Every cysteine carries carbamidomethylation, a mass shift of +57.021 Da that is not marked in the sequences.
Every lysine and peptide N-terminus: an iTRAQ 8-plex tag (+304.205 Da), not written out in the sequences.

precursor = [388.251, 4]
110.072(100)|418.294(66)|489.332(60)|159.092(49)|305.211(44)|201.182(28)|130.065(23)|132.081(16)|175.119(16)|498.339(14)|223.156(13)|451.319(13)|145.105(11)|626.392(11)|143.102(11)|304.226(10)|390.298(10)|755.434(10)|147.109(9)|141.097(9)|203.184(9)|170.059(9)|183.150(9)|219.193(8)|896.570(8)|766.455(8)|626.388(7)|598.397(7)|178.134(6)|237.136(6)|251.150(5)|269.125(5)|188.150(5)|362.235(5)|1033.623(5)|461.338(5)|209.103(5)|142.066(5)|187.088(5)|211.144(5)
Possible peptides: {"LVHIERPILR": "99%"}
Monoisotopic mass: 1548.9771 Da
Share of listed intensity explained: 42%
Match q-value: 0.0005
Neutral mass: 1548.975 Da
Marked peaks: 110.072 (immonium H) | 418.294 (b1) | 305.211 (whole tag) | 175.119 (y1) | 498.339 (y4) | 390.298 (a1) | 896.570 (y7) | 766.455 (y6-NH3) | 1033.623 (y8)

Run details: Source species: Mus musculus. Recorded for this sample: material: cultured fibroblast cells; time: 24 h treatment; medium: DMEM with 10% fetal bovine serum; mixed in run: normal NIH-3T3 and Ras-transformed NIH-3T3 cells treated with vehicle (DMSO), geldanamycin, PU-H71 or pochoxime A. The proteins were cleaved with trypsin. Instrument = TripleTOF 5600.